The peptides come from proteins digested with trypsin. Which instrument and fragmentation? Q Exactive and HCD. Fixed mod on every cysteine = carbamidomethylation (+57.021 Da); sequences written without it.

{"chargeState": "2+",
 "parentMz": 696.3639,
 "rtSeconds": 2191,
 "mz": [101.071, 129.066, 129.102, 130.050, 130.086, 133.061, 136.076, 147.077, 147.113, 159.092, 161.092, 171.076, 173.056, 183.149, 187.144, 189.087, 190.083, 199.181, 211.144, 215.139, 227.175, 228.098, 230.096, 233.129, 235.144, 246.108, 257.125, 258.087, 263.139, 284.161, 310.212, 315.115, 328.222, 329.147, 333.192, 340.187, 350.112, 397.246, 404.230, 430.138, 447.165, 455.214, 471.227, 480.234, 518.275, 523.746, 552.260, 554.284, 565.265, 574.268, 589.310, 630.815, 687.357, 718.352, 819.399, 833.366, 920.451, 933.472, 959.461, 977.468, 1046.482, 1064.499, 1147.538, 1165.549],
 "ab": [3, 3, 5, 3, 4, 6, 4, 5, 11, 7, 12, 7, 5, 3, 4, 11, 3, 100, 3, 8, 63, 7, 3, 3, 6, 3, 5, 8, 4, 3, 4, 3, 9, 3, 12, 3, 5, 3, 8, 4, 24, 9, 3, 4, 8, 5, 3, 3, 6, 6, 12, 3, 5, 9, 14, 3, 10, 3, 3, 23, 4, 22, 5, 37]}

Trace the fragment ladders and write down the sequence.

The neutral mass of the precursor (m/z 696.3639, 2+) is 1390.713 Da.

Beginning at water plus a proton (19.018), read the y ions from the C-terminus:
y1 147.113: +128.095 = K
y2 333.192: +186.079 = W
y3 404.230: +71.038 = A
y4 518.275: +114.045 = N
y5 589.310: +71.035 = A
y6 718.352: +129.042 = E
y7 819.399: +101.047 = T
y8 920.451: +101.052 = T
y9 977.468: +57.017 = G
y10 1064.499: +87.031 = S
y11 1165.549: +101.050 = T
Gap between the last y ion and the whole peptide (MH+): 226.17 = tentatively L/I + L/I

Reading the b ions from the N-terminus, with a proton (1.007) as the start:
b2 227.175: +226.168 = tentatively L/I + L/I
b3 328.222: +101.047 = T

Putting the steps together: [226.168 Da]TSGTTEANAWK. This is not a full sequence.

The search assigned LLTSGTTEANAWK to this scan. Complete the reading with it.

LL accounts for the 226.168 gap (calc. 226.168).
Peptide mass: 1390.709 Da (calculated).

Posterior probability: 0.99
Ions assigned: 129.102 y1-H2O, 130.086 y1-NH3, 147.113 y1, 159.092 Imm-W, 161.092 int. TS-CO, 171.076 int. TS-H2O, 187.144 int. LT-CO, 189.087 int. TS, 199.181 a2, 215.139 int. LT, 227.175 b2, 228.098 int. TSG-H2O, 246.108 int. TSG, 257.125 int. ANA, 310.212 b3-H2O, 328.222 b3, 333.192 y2, 397.246 b4-H2O, 404.230 y3, 480.234 y9-H2O²⁺, 518.275 y4, 523.746 y10-H2O²⁺, 574.268 y11-H2O²⁺, 589.310 y5, 630.815 y12-H2O²⁺, 687.357 precursor-H2O²⁺, 718.352 y6, 819.399 y7, 920.451 y8, 959.461 y9-H2O, 977.468 y9, 1046.482 y10-H2O, 1064.499 y10, 1147.538 y11-H2O, 1165.549 y11